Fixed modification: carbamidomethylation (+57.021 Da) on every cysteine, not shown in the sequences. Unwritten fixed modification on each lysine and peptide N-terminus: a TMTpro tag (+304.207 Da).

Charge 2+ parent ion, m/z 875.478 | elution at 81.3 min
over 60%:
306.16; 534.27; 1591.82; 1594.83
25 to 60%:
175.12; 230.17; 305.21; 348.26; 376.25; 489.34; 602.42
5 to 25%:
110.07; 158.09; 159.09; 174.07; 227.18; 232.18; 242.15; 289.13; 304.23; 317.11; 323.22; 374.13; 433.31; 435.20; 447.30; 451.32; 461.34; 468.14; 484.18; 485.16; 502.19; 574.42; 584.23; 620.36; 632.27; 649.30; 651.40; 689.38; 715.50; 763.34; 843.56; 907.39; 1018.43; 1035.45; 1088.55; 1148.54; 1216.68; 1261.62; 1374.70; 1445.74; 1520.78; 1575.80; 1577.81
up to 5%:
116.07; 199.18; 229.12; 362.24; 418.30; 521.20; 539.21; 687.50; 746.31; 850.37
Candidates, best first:
  ALLIQGSNDVEMR (prob. 99%)
Bonds covered: 12 of 12; Protein match: Collagen alpha-1(II) chain (Col2a1, P28481); Protein's organism: Mus musculus; Observed mass: 1748.941 Da; Residues the ladder does not order: none
Fragment annotation:
175.12,y1
306.16,y2
435.20,y3
534.27,y4
649.30,y5
763.34,y6
850.37,y7
907.39,y8
1035.45,y9
1148.54,y10
1261.62,y11
1374.70,y12
376.25,b1
489.34,b2
602.42,b3
715.50,b4
843.56,b5
1216.68,b9
158.09,y1-NH3
289.13,y2-NH3
632.27,y5-NH3
746.31,y6-NH3
1018.43,y9-NH3
348.26,a1
461.34,a2
574.42,a3
687.50,a4
199.18,int LL-CO
227.18,int LL
229.12,int VE
242.15,int IQ
317.11,int SND
374.13,int GSND
305.21,intact tag

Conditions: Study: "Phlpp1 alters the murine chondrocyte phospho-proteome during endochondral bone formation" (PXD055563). The sample was obtained from Mus musculus. Conditions of this sample: material: chondrocytes; extract: total protein (unenriched); fraction: 07. Proteins were proteolysed with trypsin. The data come from Orbitrap Fusion Lumos.